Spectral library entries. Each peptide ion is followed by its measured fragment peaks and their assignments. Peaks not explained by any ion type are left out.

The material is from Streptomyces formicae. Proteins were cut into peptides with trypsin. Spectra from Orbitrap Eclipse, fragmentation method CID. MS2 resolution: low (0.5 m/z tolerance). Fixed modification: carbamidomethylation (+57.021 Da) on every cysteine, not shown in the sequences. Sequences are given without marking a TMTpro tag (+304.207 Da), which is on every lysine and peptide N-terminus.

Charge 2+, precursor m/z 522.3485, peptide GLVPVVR
175.06 (24) <y1>
257.09 (13) <y2-NH3>
362.21 (7) <b1>
453.26 (23) <y4-NH3>
470.33 (19) <y4>
475.29 (18) <b2>
476.45 (3) <b2 isotope>
513.34 (37) <prec-H2O²⁺>
546.34 (6) <a3>
569.35 (7) <y5>
574.37 (100) <b3>
682.46 (6) <y6>
770.52 (46) <b5>
841.61 (4) <a6>
869.60 (57) <b6>
870.44 (7) <b6 isotope>
Assignment confidence: 99%